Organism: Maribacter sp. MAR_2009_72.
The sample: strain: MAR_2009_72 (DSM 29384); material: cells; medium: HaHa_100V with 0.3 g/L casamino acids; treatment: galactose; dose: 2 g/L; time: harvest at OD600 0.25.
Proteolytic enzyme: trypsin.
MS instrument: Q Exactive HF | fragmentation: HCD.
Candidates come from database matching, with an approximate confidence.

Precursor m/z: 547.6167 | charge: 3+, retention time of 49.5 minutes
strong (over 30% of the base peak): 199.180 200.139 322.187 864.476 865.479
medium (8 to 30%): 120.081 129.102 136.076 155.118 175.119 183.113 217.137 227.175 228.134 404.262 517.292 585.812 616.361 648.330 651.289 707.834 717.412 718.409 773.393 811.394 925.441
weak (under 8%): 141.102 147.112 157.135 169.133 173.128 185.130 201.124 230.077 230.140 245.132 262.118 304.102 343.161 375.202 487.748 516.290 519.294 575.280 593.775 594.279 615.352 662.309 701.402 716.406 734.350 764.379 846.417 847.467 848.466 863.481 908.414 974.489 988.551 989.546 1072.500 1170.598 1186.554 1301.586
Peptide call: ILIDNFNYEDTRK
Assignment confidence: 99%
Modifications: none
Chemical formula: C73H113N19O24
Monoisotopic mass: 1639.8206 Da
Backbone bonds with an ion: 11 of 12
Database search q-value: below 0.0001
Precursor neutral mass: 1639.828 Da
Order not fixed by the main ion series: T11-R12
Ion assignments:
120.08,immonium F
129.10,y1-H2O
136.08,immonium Y
147.11,y1
199.18,a2
227.18,b2
343.16,internal IDN
404.26,y3
519.29,y4
593.78,y9++
594.28,y9++ iso1
648.33,y5
651.29,y10++
707.83,y11++
716.41,b6
764.38,y12++
811.39,y6
908.41,y7-NH3
925.44,y7
1072.50,y8
1186.55,y9
1301.59,y10